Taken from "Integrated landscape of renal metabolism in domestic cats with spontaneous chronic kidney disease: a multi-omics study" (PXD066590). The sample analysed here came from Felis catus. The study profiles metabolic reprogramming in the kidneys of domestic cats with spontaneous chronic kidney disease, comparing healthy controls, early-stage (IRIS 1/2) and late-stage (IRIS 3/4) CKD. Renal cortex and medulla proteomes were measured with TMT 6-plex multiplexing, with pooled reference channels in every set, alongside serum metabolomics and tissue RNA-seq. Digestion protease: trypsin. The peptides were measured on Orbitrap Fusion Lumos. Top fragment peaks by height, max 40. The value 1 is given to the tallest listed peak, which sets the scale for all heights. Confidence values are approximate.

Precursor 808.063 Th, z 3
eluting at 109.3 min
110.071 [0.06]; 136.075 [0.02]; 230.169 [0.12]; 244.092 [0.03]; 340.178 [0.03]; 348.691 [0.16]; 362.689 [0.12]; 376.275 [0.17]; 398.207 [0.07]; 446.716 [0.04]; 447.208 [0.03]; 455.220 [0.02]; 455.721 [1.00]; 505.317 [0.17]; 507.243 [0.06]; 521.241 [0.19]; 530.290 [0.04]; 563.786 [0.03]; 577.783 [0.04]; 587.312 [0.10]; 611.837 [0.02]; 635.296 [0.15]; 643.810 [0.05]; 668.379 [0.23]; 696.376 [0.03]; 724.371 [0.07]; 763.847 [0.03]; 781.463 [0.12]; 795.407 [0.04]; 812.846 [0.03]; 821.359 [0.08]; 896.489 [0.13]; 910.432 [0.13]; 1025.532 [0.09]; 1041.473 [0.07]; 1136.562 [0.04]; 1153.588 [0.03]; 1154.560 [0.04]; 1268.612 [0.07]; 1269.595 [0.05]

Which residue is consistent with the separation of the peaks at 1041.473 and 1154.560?
For a gap of 113.087, the match is leucine or isoleucine (L/I), with residue mass 113.084.

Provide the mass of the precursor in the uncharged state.
Using (m/z − 1.00728) × 3, the mass is 2421.167 Da.

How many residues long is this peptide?
Residues: 16.

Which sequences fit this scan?
[TMT6plex]-WNGHADMIDQEDLYEK[TMT6plex] (0.99)

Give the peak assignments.
m/z 110.071: imm H
m/z 136.075: imm Y
m/z 230.169: tag ion
m/z 244.092: internal-DQ
m/z 362.689: b4(2+)
m/z 376.275: y1
m/z 398.207: b5(2+)
m/z 446.716: b6-18(2+)
m/z 447.208: b6-17(2+)
m/z 455.721: b6(2+)
m/z 505.317: y2
m/z 521.241: b7(2+)
m/z 530.290: b2
m/z 577.783: b8(2+)
m/z 587.312: b3
m/z 635.296: b9(2+)
m/z 668.379: y3
m/z 696.376: a4
m/z 724.371: b4
m/z 763.847: b11(2+)
m/z 781.463: y4
m/z 795.407: b5
m/z 812.846: b12-17(2+)
m/z 821.359: b12(2+)
m/z 896.489: y5
m/z 910.432: b6
m/z 1025.532: y6
m/z 1041.473: b7
m/z 1153.588: y7
m/z 1154.560: b8
m/z 1268.612: y8
m/z 1269.595: b9

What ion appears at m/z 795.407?
m/z 795.407 is labelled b5, which refers to the first 5 residues (WNGHA), charge 1+.

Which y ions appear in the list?
y1, y2, y3, y4, y5, y6, y7 and y8.